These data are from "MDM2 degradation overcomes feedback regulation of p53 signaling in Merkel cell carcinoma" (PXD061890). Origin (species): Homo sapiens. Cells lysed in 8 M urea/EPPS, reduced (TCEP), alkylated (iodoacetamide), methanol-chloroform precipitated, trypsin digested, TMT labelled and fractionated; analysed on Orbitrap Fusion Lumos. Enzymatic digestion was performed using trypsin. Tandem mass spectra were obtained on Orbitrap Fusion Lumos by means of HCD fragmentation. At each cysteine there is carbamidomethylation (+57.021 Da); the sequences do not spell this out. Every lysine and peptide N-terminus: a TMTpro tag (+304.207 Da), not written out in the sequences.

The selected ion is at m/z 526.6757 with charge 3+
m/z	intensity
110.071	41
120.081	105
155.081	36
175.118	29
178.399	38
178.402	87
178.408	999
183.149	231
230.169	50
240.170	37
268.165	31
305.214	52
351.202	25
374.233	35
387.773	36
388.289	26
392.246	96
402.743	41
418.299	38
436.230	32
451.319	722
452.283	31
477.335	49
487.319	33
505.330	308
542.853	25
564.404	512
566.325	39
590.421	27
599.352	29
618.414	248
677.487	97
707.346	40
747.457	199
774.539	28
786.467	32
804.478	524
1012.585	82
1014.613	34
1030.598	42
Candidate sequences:
* SIIEGPIIK | 0.99
Mods: only the fixed ones
Theoretical neutral mass: 1577.0049 Da
Precursor error: +0.2 ppm
Intensity explained: 59%
Cleavages seen: 8 of 8
Taxon: Homo sapiens
Observed mass: 1577.005 Da
Assigned peaks: y1 451.32; b5 804.48; y2 564.40; b2 505.33; b3 618.41; b4 747.46; y3 677.49; b1 392.25; whole tag 305.21; a2 477.34; y4++ 387.77; internal-GP 155.08; b7 1014.61; b2-H2O 487.32; b5-H2O 786.47; internal-GPI 268.17; y4 774.54; a3 590.42